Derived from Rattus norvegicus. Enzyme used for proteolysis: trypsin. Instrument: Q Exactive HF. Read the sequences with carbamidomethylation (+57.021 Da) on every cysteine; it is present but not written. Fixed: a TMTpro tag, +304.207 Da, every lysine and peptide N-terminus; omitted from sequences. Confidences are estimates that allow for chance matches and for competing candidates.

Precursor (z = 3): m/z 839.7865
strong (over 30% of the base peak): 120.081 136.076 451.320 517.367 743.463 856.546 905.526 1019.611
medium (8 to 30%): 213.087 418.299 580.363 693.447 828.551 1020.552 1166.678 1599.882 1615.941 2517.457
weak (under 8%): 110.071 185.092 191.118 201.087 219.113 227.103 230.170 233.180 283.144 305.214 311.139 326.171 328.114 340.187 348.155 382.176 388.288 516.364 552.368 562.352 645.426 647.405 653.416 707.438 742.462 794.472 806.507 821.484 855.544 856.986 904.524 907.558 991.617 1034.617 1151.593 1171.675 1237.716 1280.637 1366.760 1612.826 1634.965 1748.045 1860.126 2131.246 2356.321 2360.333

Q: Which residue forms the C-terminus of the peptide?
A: Lysine, symbol K.

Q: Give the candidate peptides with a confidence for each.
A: LVPEIYFAEMDPDLEK (0.99)

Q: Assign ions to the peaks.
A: 120.081: imm. F | 136.076: imm. Y | 185.092: int. DP-CO | 191.118: int. FA-CO | 201.087: int. AE | 213.087: int. DP | 219.113: int. FA | 227.103: int. PE | 283.144: int. YF-CO | 305.214: intact tag | 311.139: int. YF | 326.171: int. VPE | 328.114: int. DPD | 340.187: int. PEI | 348.155: int. FAE | 382.176: int. YFA | 418.299: b1+ | 451.320: y1+ | 517.367: b2+ | 562.352: y2-H2O+ | 580.363: y2+ | 693.447: y3+ | 743.463: b4+ | 828.551: a5+ | 856.546: b5+ | 905.526: y5+ | 991.617: a6+ | 1019.611: b6+ | 1020.552: y6+ | 1151.593: y7+ | 1166.678: b7+ | 1237.716: b8+ | 1280.637: y8+ | 1366.760: b9+ | 1612.826: b11+
Likely interfering peptide: TLQFIQQLAHDLVQQK, charge 3, m/z 840.16; its peaks: 647.405: b3+ | 707.438: y3+ | 794.472: b4+ | 806.507: y4+ | 907.558: b5+ | 1034.617: y6+ | 1171.675: y7+ | 1599.882: b11+